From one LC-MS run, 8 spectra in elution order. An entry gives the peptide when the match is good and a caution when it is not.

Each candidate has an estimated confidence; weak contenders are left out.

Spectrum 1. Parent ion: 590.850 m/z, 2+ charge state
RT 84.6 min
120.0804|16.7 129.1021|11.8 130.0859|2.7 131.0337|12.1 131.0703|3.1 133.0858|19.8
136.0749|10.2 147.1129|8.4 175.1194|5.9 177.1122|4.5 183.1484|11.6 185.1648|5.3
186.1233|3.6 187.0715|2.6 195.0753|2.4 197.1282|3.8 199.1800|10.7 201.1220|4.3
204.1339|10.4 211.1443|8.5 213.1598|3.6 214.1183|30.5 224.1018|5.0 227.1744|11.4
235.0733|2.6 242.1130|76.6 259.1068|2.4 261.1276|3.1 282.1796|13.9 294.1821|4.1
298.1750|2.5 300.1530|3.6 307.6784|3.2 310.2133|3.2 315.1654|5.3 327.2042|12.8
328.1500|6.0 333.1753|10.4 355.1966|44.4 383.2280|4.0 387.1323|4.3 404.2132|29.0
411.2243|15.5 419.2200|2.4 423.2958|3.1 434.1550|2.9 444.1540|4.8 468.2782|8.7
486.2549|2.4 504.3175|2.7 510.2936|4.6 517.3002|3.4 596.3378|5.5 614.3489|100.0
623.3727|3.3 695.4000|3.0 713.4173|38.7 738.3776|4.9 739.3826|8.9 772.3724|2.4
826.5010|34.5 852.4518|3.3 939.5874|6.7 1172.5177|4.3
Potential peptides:
  (fo)-NVIIVPIAEGK - 0.90
Share of listed intensity explained: 77%
Fragment matches:
120.0804|16.7 [n/a] 129.1021|11.8 [y1-H2O+] 130.0859|2.7 [y1-NH3+] 131.0337|12.1 [n/a] 131.0703|3.1 [n/a] 133.0858|19.8 [n/a]
136.0749|10.2 [n/a] 147.1129|8.4 [y1+] 175.1194|5.9 [n/a] 177.1122|4.5 [n/a] 183.1484|11.6 [int. PI-CO] 185.1648|5.3 [int. VI-CO]
186.1233|3.6 [y2-H2O+] 187.0715|2.6 [int. EG] 195.0753|2.4 [n/a] 197.1282|3.8 [int. VP] 199.1800|10.7 [int. II-CO] 201.1220|4.3 [n/a]
204.1339|10.4 [y2+] 211.1443|8.5 [int. PI] 213.1598|3.6 [int. VI] 214.1183|30.5 [a2+] 224.1018|5.0 [b2-H2O+] 227.1744|11.4 [int. II]
235.0733|2.6 [n/a] 242.1130|76.6 [b2+] 259.1068|2.4 [n/a] 261.1276|3.1 [n/a] 282.1796|13.9 [int. PIA] 294.1821|4.1 [n/a]
298.1750|2.5 [n/a] 300.1530|3.6 [n/a] 307.6784|3.2 [y6++] 310.2133|3.2 [int. IVP] 315.1654|5.3 [y3-H2O+] 327.2042|12.8 [a3+]
328.1500|6.0 [n/a] 333.1753|10.4 [y3+] 355.1966|44.4 [b3+] 383.2280|4.0 [n/a] 387.1323|4.3 [n/a] 404.2132|29.0 [y4+]
411.2243|15.5 [int. PIAE] 419.2200|2.4 [n/a] 423.2958|3.1 [int. IIVP] 434.1550|2.9 [n/a] 444.1540|4.8 [n/a] 468.2782|8.7 [b4+]
486.2549|2.4 [n/a] 504.3175|2.7 [n/a] 510.2936|4.6 [n/a] 517.3002|3.4 [y5+] 596.3378|5.5 [y6-H2O+] 614.3489|100.0 [y6+]
623.3727|3.3 [n/a] 695.4000|3.0 [n/a] 713.4173|38.7 [y7+] 738.3776|4.9 [n/a] 739.3826|8.9 [n/a] 772.3724|2.4 [n/a]
826.5010|34.5 [y8+] 852.4518|3.3 [n/a] 939.5874|6.7 [y9+] 1172.5177|4.3 [n/a]

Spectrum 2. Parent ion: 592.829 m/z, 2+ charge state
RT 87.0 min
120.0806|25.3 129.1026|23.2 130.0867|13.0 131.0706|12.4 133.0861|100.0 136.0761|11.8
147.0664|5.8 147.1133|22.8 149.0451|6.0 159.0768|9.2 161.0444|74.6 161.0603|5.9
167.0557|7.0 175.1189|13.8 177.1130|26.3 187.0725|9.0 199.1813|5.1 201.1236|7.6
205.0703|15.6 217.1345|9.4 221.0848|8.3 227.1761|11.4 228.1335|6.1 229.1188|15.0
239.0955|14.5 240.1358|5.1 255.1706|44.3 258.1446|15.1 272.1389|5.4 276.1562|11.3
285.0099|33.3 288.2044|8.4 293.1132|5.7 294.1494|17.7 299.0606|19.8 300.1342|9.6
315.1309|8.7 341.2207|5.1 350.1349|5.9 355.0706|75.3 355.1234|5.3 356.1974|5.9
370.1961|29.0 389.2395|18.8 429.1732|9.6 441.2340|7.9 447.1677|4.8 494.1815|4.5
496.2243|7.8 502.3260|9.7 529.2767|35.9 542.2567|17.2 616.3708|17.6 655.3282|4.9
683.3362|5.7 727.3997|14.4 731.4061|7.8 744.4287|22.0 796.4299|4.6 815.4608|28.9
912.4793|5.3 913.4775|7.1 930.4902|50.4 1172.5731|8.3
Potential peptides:
  (fo)-IIDAQNLLEK - 0.70
Fragment matches:
120.0806|25.3 [n/a] 129.1026|23.2 [y1-H2O+] 130.0867|13.0 [y1-NH3+] 131.0706|12.4 [n/a] 133.0861|100.0 [n/a] 136.0761|11.8 [n/a]
147.0664|5.8 [n/a] 147.1133|22.8 [y1+] 149.0451|6.0 [n/a] 159.0768|9.2 [n/a] 161.0444|74.6 [n/a] 161.0603|5.9 [n/a]
167.0557|7.0 [n/a] 175.1189|13.8 [n/a] 177.1130|26.3 [n/a] 187.0725|9.0 [n/a] 199.1813|5.1 [n/a] 201.1236|7.6 [n/a]
205.0703|15.6 [n/a] 217.1345|9.4 [n/a] 221.0848|8.3 [n/a] 227.1761|11.4 [a2+] 228.1335|6.1 [n/a] 229.1188|15.0 [n/a]
239.0955|14.5 [n/a] 240.1358|5.1 [n/a] 255.1706|44.3 [b2+] 258.1446|15.1 [y2-H2O+] 272.1389|5.4 [n/a] 276.1562|11.3 [y2+]
285.0099|33.3 [n/a] 288.2044|8.4 [n/a] 293.1132|5.7 [n/a] 294.1494|17.7 [n/a] 299.0606|19.8 [n/a] 300.1342|9.6 [n/a]
315.1309|8.7 [int. DAQ] 341.2207|5.1 [int. NLL] 350.1349|5.9 [n/a] 355.0706|75.3 [n/a] 355.1234|5.3 [n/a] 356.1974|5.9 [n/a]
370.1961|29.0 [b3+] 389.2395|18.8 [y3+] 429.1732|9.6 [int. DAQN] 441.2340|7.9 [b4+] 447.1677|4.8 [n/a] 494.1815|4.5 [n/a]
496.2243|7.8 [n/a] 502.3260|9.7 [y4+] 529.2767|35.9 [n/a] 542.2567|17.2 [n/a] 616.3708|17.6 [y5+] 655.3282|4.9 [n/a]
683.3362|5.7 [b6+] 727.3997|14.4 [y6-NH3+] 731.4061|7.8 [n/a] 744.4287|22.0 [y6+] 796.4299|4.6 [b7+] 815.4608|28.9 [y7+]
912.4793|5.3 [y8-H2O+] 913.4775|7.1 [n/a] 930.4902|50.4 [y8+] 1172.5731|8.3 [n/a]

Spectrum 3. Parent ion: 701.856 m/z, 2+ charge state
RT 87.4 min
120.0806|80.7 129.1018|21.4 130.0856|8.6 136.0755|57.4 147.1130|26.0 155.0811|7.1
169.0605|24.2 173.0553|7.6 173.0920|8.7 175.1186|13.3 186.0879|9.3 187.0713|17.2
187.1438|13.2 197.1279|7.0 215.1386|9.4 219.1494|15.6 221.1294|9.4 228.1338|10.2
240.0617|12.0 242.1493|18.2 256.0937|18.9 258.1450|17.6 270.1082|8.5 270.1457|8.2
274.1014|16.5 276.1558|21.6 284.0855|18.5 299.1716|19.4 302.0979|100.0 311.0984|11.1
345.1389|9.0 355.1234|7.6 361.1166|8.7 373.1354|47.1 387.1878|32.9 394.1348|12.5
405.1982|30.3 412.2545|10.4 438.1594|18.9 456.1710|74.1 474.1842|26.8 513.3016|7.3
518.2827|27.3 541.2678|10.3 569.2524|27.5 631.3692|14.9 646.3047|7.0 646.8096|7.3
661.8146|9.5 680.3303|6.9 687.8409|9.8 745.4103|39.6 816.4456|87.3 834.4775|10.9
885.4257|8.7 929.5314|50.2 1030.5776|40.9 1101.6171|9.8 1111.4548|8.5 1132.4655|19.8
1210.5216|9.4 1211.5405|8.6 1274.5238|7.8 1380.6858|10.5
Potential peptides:
  (fo)-TGDATLANLLEEK - 0.85
Share of listed intensity explained: 68%
Fragment matches:
120.0806|80.7 [n/a] 129.1018|21.4 [y1-H2O+] 130.0856|8.6 [y1-NH3+] 136.0755|57.4 [n/a] 147.1130|26.0 [y1+] 155.0811|7.1 [int. AT-H2O]
169.0605|24.2 [b2-H2O+] 173.0553|7.6 [int. GD] 173.0920|8.7 [int. AT] 175.1186|13.3 [n/a] 186.0879|9.3 [int. AN] 187.0713|17.2 [b2+]
187.1438|13.2 [int. TL-CO] 197.1279|7.0 [int. TL-H2O] 215.1386|9.4 [int. TL] 219.1494|15.6 [n/a] 221.1294|9.4 [n/a] 228.1338|10.2 [int. NL]
240.0617|12.0 [n/a] 242.1493|18.2 [n/a] 256.0937|18.9 [n/a] 258.1450|17.6 [y2-H2O+] 270.1082|8.5 [n/a] 270.1457|8.2 [n/a]
274.1014|16.5 [a3+] 276.1558|21.6 [y2+] 284.0855|18.5 [b3-H2O+] 299.1716|19.4 [int. LAN] 302.0979|100.0 [b3+] 311.0984|11.1 [n/a]
345.1389|9.0 [a4+] 355.1234|7.6 [b4-H2O+] 361.1166|8.7 [n/a] 373.1354|47.1 [b4+] 387.1878|32.9 [y3-H2O+] 394.1348|12.5 [n/a]
405.1982|30.3 [y3+] 412.2545|10.4 [int. LANL] 438.1594|18.9 [n/a] 456.1710|74.1 [b5-H2O+] 474.1842|26.8 [b5+] 513.3016|7.3 [n/a]
518.2827|27.3 [y4+] 541.2678|10.3 [n/a] 569.2524|27.5 [b6-H2O+] 631.3692|14.9 [y5+] 646.3047|7.0 [n/a] 646.8096|7.3 [n/a]
661.8146|9.5 [n/a] 680.3303|6.9 [n/a] 687.8409|9.8 [n/a] 745.4103|39.6 [y6+] 816.4456|87.3 [y7+] 834.4775|10.9 [n/a]
885.4257|8.7 [b9+] 929.5314|50.2 [y8+] 1030.5776|40.9 [y9+] 1101.6171|9.8 [y10+] 1111.4548|8.5 [n/a] 1132.4655|19.8 [n/a]
1210.5216|9.4 [n/a] 1211.5405|8.6 [n/a] 1274.5238|7.8 [n/a] 1380.6858|10.5 [n/a]

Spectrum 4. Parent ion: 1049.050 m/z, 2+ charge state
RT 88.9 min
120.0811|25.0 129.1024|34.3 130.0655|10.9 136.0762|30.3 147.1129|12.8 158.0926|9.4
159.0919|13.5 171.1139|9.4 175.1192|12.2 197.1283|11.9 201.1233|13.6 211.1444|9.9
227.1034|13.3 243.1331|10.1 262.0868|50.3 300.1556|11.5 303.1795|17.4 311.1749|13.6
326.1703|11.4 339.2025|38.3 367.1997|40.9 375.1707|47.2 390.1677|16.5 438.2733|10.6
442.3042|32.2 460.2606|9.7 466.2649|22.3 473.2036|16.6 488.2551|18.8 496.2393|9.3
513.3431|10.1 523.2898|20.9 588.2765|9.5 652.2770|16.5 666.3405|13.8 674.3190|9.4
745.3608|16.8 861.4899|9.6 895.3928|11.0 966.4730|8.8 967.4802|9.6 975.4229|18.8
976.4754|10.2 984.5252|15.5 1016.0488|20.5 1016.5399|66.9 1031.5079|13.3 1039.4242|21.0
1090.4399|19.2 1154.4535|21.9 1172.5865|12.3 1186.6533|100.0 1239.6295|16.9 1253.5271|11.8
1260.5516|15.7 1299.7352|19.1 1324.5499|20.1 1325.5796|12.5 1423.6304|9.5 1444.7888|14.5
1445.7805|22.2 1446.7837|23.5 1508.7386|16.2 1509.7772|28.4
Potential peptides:
  LEGSTYFLPIDSNFAPVVK - 0.99
Share of listed intensity explained: 27%
Fragment matches:
120.0811|25.0 [imm. F] 129.1024|34.3 [y1-H2O+] 130.0655|10.9 [n/a] 136.0762|30.3 [imm. Y] 147.1129|12.8 [y1+] 158.0926|9.4 [n/a]
159.0919|13.5 [n/a] 171.1139|9.4 [n/a] 175.1192|12.2 [n/a] 197.1283|11.9 [n/a] 201.1233|13.6 [n/a] 211.1444|9.9 [n/a]
227.1034|13.3 [n/a] 243.1331|10.1 [b2+] 262.0868|50.3 [n/a] 300.1556|11.5 [b3+] 303.1795|17.4 [n/a] 311.1749|13.6 [n/a]
326.1703|11.4 [int. PID] 339.2025|38.3 [n/a] 367.1997|40.9 [n/a] 375.1707|47.2 [n/a] 390.1677|16.5 [n/a] 438.2733|10.6 [n/a]
442.3042|32.2 [y4+] 460.2606|9.7 [n/a] 466.2649|22.3 [n/a] 473.2036|16.6 [n/a] 488.2551|18.8 [n/a] 496.2393|9.3 [n/a]
513.3431|10.1 [y5+] 523.2898|20.9 [n/a] 588.2765|9.5 [n/a] 652.2770|16.5 [n/a] 666.3405|13.8 [n/a] 674.3190|9.4 [int. PIDSNF]
745.3608|16.8 [n/a] 861.4899|9.6 [y8+] 895.3928|11.0 [n/a] 966.4730|8.8 [n/a] 967.4802|9.6 [n/a] 975.4229|18.8 [n/a]
976.4754|10.2 [n/a] 984.5252|15.5 [n/a] 1016.0488|20.5 [n/a] 1016.5399|66.9 [n/a] 1031.5079|13.3 [n/a] 1039.4242|21.0 [n/a]
1090.4399|19.2 [n/a] 1154.4535|21.9 [n/a] 1172.5865|12.3 [n/a] 1186.6533|100.0 [y11+] 1239.6295|16.9 [n/a] 1253.5271|11.8 [n/a]
1260.5516|15.7 [n/a] 1299.7352|19.1 [y12+] 1324.5499|20.1 [n/a] 1325.5796|12.5 [n/a] 1423.6304|9.5 [n/a] 1444.7888|14.5 [n/a]
1445.7805|22.2 [n/a] 1446.7837|23.5 [y13+] 1508.7386|16.2 [n/a] 1509.7772|28.4 [n/a]

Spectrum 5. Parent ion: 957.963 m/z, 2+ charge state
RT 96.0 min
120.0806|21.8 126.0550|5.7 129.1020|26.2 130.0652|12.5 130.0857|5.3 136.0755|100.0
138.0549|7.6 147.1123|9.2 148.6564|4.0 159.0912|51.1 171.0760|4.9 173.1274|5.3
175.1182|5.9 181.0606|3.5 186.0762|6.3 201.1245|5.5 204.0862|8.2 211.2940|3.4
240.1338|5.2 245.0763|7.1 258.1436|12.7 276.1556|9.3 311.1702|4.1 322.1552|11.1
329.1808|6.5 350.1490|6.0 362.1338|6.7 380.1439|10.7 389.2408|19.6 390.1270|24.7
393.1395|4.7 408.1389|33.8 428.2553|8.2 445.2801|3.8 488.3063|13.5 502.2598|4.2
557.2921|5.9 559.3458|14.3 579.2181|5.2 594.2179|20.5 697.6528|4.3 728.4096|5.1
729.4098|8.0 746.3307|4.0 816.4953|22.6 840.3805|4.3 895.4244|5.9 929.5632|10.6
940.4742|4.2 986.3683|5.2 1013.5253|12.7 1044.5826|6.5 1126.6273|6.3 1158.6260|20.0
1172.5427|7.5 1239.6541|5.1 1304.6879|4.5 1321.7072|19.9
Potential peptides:
  (fo)-ESYWYNDIGTVAVIEK - 0.85
Share of listed intensity explained: 72%
Fragment matches:
120.0806|21.8 [n/a] 126.0550|5.7 [n/a] 129.1020|26.2 [y1-H2O+] 130.0652|12.5 [n/a] 130.0857|5.3 [y1-NH3+] 136.0755|100.0 [imm. Y]
138.0549|7.6 [n/a] 147.1123|9.2 [y1+] 148.6564|4.0 [n/a] 159.0912|51.1 [imm. W] 171.0760|4.9 [n/a] 173.1274|5.3 [int. TV-CO]
175.1182|5.9 [n/a] 181.0606|3.5 [n/a] 186.0762|6.3 [n/a] 201.1245|5.5 [int. TV] 204.0862|8.2 [n/a] 211.2940|3.4 [n/a]
240.1338|5.2 [n/a] 245.0763|7.1 [b2+] 258.1436|12.7 [y2-H2O+] 276.1556|9.3 [y2+] 311.1702|4.1 [n/a] 322.1552|11.1 [int. YW-CO]
329.1808|6.5 [int. GTVA] 350.1490|6.0 [int. YW] 362.1338|6.7 [n/a] 380.1439|10.7 [a3+] 389.2408|19.6 [y3+] 390.1270|24.7 [b3-H2O+]
393.1395|4.7 [int. YND] 408.1389|33.8 [b3+] 428.2553|8.2 [n/a] 445.2801|3.8 [n/a] 488.3063|13.5 [y4+] 502.2598|4.2 [n/a]
557.2921|5.9 [n/a] 559.3458|14.3 [y5+] 579.2181|5.2 [int. WYND] 594.2179|20.5 [b4+] 697.6528|4.3 [n/a] 728.4096|5.1 [n/a]
729.4098|8.0 [n/a] 746.3307|4.0 [n/a] 816.4953|22.6 [y8+] 840.3805|4.3 [n/a] 895.4244|5.9 [n/a] 929.5632|10.6 [y9+]
940.4742|4.2 [n/a] 986.3683|5.2 [b7+] 1013.5253|12.7 [n/a] 1044.5826|6.5 [y10+] 1126.6273|6.3 [n/a] 1158.6260|20.0 [y11+]
1172.5427|7.5 [n/a] 1239.6541|5.1 [n/a] 1304.6879|4.5 [y12-NH3+] 1321.7072|19.9 [y12+]

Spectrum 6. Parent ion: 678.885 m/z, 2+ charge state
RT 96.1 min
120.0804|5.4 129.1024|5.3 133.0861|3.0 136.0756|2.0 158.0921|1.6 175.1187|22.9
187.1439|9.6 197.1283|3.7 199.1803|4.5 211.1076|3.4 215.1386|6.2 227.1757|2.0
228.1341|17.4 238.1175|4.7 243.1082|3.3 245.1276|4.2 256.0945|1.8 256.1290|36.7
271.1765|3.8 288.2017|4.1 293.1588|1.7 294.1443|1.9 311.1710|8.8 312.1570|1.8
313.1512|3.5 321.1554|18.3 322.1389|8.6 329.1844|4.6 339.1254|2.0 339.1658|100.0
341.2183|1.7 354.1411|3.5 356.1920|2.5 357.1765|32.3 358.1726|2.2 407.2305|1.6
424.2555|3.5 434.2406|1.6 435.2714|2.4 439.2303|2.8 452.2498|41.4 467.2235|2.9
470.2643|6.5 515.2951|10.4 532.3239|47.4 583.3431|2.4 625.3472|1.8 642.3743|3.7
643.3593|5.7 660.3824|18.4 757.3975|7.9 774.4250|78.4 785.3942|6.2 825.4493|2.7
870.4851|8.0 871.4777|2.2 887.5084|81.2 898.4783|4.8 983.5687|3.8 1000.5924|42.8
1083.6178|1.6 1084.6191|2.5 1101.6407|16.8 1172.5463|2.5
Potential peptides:
  (fo)-NLTLLNQPFIR - 0.90
Share of listed intensity explained: 86%
Fragment matches:
120.0804|5.4 [imm. F] 129.1024|5.3 [n/a] 133.0861|3.0 [n/a] 136.0756|2.0 [n/a] 158.0921|1.6 [y1-NH3+] 175.1187|22.9 [y1+]
187.1439|9.6 [int. LT-CO] 197.1283|3.7 [int. LT-H2O] 199.1803|4.5 [int. LL-CO] 211.1076|3.4 [n/a] 215.1386|6.2 [int. LT] 227.1757|2.0 [int. LL]
228.1341|17.4 [a2+] 238.1175|4.7 [b2-H2O+] 243.1082|3.3 [int. NQ] 245.1276|4.2 [int. PF] 256.0945|1.8 [n/a] 256.1290|36.7 [b2+]
271.1765|3.8 [y2-NH3+] 288.2017|4.1 [y2+] 293.1588|1.7 [n/a] 294.1443|1.9 [n/a] 311.1710|8.8 [n/a] 312.1570|1.8 [n/a]
313.1512|3.5 [n/a] 321.1554|18.3 [n/a] 322.1389|8.6 [n/a] 329.1844|4.6 [a3+] 339.1254|2.0 [n/a] 339.1658|100.0 [b3-H2O+]
341.2183|1.7 [int. LLN] 354.1411|3.5 [n/a] 356.1920|2.5 [int. LNQ] 357.1765|32.3 [b3+] 358.1726|2.2 [n/a] 407.2305|1.6 [n/a]
424.2555|3.5 [n/a] 434.2406|1.6 [n/a] 435.2714|2.4 [y3+] 439.2303|2.8 [n/a] 452.2498|41.4 [b4-H2O+] 467.2235|2.9 [n/a]
470.2643|6.5 [b4+] 515.2951|10.4 [y4-NH3+] 532.3239|47.4 [y4+] 583.3431|2.4 [b5+] 625.3472|1.8 [n/a] 642.3743|3.7 [n/a]
643.3593|5.7 [y5-NH3+] 660.3824|18.4 [y5+] 757.3975|7.9 [y6-NH3+] 774.4250|78.4 [y6+] 785.3942|6.2 [n/a] 825.4493|2.7 [b7+]
870.4851|8.0 [y7-NH3+] 871.4777|2.2 [n/a] 887.5084|81.2 [y7+] 898.4783|4.8 [n/a] 983.5687|3.8 [y8-NH3+] 1000.5924|42.8 [y8+]
1083.6178|1.6 [n/a] 1084.6191|2.5 [y9-NH3+] 1101.6407|16.8 [y9+] 1172.5463|2.5 [n/a]

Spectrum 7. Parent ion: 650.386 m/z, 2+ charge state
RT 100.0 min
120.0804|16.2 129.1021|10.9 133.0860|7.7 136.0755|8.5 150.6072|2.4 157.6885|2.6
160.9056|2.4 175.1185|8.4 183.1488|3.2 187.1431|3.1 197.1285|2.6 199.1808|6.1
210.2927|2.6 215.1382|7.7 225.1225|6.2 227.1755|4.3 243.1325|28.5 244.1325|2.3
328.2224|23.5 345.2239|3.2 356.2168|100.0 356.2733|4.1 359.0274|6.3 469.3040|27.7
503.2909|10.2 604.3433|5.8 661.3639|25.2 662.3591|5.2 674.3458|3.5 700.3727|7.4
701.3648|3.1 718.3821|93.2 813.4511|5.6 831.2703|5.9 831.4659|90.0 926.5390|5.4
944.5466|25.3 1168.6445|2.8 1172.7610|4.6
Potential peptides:
  (fo)-TLLILGGTGTLGR - 0.45
  (fo)-TLLIIGGTGTLGR - 0.45
The I/L forms fit the peaks equally well.
Fragment matches (best match):
120.0804|16.2 [n/a] 129.1021|10.9 [n/a] 133.0860|7.7 [n/a] 136.0755|8.5 [n/a] 150.6072|2.4 [n/a] 157.6885|2.6 [n/a]
160.9056|2.4 [n/a] 175.1185|8.4 [y1+] 183.1488|3.2 [n/a] 187.1431|3.1 [n/a] 197.1285|2.6 [n/a] 199.1808|6.1 [int. LL-CO]
210.2927|2.6 [n/a] 215.1382|7.7 [a2+] 225.1225|6.2 [b2-H2O+] 227.1755|4.3 [int. LL] 243.1325|28.5 [b2+] 244.1325|2.3 [n/a]
328.2224|23.5 [a3+] 345.2239|3.2 [y3+] 356.2168|100.0 [b3+] 356.2733|4.1 [n/a] 359.0274|6.3 [n/a] 469.3040|27.7 [b4+]
503.2909|10.2 [y5+] 604.3433|5.8 [y6+] 661.3639|25.2 [y7+] 662.3591|5.2 [n/a] 674.3458|3.5 [n/a] 700.3727|7.4 [y8-H2O+]
701.3648|3.1 [y8-NH3+] 718.3821|93.2 [y8+] 813.4511|5.6 [y9-H2O+] 831.2703|5.9 [n/a] 831.4659|90.0 [y9+] 926.5390|5.4 [y10-H2O+]
944.5466|25.3 [y10+] 1168.6445|2.8 [n/a] 1172.7610|4.6 [n/a]

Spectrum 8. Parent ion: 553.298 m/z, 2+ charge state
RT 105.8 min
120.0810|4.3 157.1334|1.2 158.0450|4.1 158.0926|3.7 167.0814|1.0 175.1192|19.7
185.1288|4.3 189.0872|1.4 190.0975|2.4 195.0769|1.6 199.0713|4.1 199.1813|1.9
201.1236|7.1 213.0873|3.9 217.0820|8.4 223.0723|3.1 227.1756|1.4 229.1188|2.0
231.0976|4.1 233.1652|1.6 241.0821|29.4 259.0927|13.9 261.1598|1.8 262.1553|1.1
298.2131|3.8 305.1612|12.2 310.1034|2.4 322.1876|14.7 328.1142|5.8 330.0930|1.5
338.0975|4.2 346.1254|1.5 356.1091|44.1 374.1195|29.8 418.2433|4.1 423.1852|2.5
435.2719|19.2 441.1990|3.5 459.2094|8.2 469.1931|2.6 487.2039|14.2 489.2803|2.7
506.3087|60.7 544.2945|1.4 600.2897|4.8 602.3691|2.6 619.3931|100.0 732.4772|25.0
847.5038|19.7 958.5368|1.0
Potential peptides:
  (fo)-ETDILALFR - 0.90
Share of listed intensity explained: 93%
Fragment matches:
120.0810|4.3 [imm. F] 157.1334|1.2 [int. LA-CO] 158.0450|4.1 [b1+] 158.0926|3.7 [y1-NH3+] 167.0814|1.0 [n/a] 175.1192|19.7 [y1+]
185.1288|4.3 [int. LA] 189.0872|1.4 [int. TD-CO] 190.0975|2.4 [n/a] 195.0769|1.6 [n/a] 199.0713|4.1 [int. TD-H2O] 199.1813|1.9 [int. IL-CO]
201.1236|7.1 [int. DI-CO] 213.0873|3.9 [n/a] 217.0820|8.4 [int. TD] 223.0723|3.1 [n/a] 227.1756|1.4 [int. IL] 229.1188|2.0 [int. DI]
231.0976|4.1 [a2+] 233.1652|1.6 [int. LF-CO] 241.0821|29.4 [b2-H2O+] 259.0927|13.9 [b2+] 261.1598|1.8 [int. LF] 262.1553|1.1 [n/a]
298.2131|3.8 [int. ILA] 305.1612|12.2 [y2-NH3+] 310.1034|2.4 [n/a] 322.1876|14.7 [y2+] 328.1142|5.8 [n/a] 330.0930|1.5 [n/a]
338.0975|4.2 [n/a] 346.1254|1.5 [a3+] 356.1091|44.1 [b3-H2O+] 374.1195|29.8 [b3+] 418.2433|4.1 [y3-NH3+] 423.1852|2.5 [n/a]
435.2719|19.2 [y3+] 441.1990|3.5 [n/a] 459.2094|8.2 [a4+] 469.1931|2.6 [b4-H2O+] 487.2039|14.2 [b4+] 489.2803|2.7 [y4-NH3+]
506.3087|60.7 [y4+] 544.2945|1.4 [precursor-H2O++] 600.2897|4.8 [b5+] 602.3691|2.6 [y5-NH3+] 619.3931|100.0 [y5+] 732.4772|25.0 [y6+]
847.5038|19.7 [y7+] 958.5368|1.0 [n/a]

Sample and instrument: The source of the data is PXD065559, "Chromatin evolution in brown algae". Nuclei isolation and acid extraction of histones, TCA precipitation, short run on 14% SDS-PAGE, in-gel trypsin digestion; nanoLC-MS/MS on C18 with Orbitrap Astral (DDA, HCD) or Orbitrap Exploris 480. Proteolysis: trypsin. Note that fragmentation was by HCD.